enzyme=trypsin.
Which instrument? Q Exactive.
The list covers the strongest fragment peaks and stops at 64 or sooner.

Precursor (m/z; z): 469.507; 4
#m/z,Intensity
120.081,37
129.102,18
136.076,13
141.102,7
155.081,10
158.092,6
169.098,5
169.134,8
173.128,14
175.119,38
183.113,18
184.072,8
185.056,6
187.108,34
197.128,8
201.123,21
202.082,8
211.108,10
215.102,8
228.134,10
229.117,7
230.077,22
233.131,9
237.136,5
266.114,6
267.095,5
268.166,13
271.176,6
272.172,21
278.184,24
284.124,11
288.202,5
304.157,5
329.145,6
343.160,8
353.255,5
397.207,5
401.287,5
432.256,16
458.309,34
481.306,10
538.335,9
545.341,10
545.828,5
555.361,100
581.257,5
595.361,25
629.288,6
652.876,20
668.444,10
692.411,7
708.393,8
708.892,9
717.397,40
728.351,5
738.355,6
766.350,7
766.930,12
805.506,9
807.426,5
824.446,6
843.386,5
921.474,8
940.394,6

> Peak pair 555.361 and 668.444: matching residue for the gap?
The separation is 113.083, consistent with leucine or isoleucine (L/I) at residue mass 113.084.

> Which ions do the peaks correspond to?
* 175.12 = y1
* 288.20 = y2
* 401.29 = y3
* 458.31 = y4
* 555.36 = y5
* 278.18 = y5++
* 668.44 = y6
* 805.51 = y7
* 481.31 = y8++
* 545.83 = y9++
* 595.36 = y10++
* 652.88 = y11++
* 717.40 = y12++
* 766.93 = y13++
* 824.45 = y14++
* 228.13 = b2
* 343.16 = b3
* 158.09 = y1-NH3
* 271.18 = y2-NH3
* 538.34 = y5-NH3
* 708.39 = y12-H2O++
* 211.11 = b2-NH3
* 155.08 = PG internal
* 187.11 = DV-CO internal
* 201.12 = VE-CO internal
* 202.08 = ND-CO internal
* 215.10 = DV internal
* 229.12 = VE internal
* 230.08 = ND internal
* 268.17 = LPG internal
* 329.15 = NDV internal
* 708.89 = y12-H2O++ isotope

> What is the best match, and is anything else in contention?
LNDVEDVERHLPGLLR
Assignment confidence: 99%

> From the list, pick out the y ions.
y1, y2, y3, y4, y5, y6, y7, y8, y9, y10, y11, y12, y13 and y14.

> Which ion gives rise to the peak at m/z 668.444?
mz=668.444; ion=y6; description=the last 6 residues (LPGLLR), charge 1+

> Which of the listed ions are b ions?
b2 and b3.

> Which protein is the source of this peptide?
Inorganic pyrophosphatase (AA0117_g6906, A0A177DNM8, Alternaria alternata), residues 169 to 184; number of other genes with the same peptide: 1.